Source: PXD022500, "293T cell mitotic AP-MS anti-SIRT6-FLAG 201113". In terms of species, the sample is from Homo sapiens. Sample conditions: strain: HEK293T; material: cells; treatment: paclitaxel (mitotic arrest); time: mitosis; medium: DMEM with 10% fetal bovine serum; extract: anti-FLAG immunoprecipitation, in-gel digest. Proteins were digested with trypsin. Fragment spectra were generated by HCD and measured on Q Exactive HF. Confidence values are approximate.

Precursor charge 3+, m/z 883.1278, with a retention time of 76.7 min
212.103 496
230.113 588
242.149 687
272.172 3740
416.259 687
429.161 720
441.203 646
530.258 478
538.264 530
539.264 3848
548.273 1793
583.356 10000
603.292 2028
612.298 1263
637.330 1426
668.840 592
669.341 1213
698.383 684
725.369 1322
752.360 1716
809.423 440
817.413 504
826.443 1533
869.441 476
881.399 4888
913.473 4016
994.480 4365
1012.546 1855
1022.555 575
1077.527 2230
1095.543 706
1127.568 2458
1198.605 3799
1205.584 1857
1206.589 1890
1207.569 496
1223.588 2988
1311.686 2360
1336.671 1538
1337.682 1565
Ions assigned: int TQ-18 212.103; int TQ 230.113; int QI 242.149; y(2) 272.172; b(7)^2+ 441.203; b(4) 538.264; b(9)-18^2+ 539.264; b(9)^2+ 548.273; y(5) 583.356; b(10)-18^2+ 603.292; b(10)^2+ 612.298; b(5) 637.330; b(11)^2+ 668.840; y(6) 698.383; b(6) 752.360; y(7)-17 809.423; y(7) 826.443; b(7) 881.399; y(8) 913.473; b(8) 994.480; y(9) 1012.546; b(9)-18 1077.527; y(10) 1127.568; y(11) 1198.605; b(10)-18 1205.584; b(10)-18 M+1 1206.589; b(10) 1223.588; y(12) 1311.686; b(11) 1336.671; b(11) M+1 1337.682
Candidates:
- ITH(cam)EVDELTQIIADVSQDPTLPR | 0.35
- (cam)-ITHEVDELTQIIADVSQDPTLPR | 0.25
- ITHE(cam)VDELTQIIADVSQDPTLPR | 0.10
Observed mass: 2646.362 Da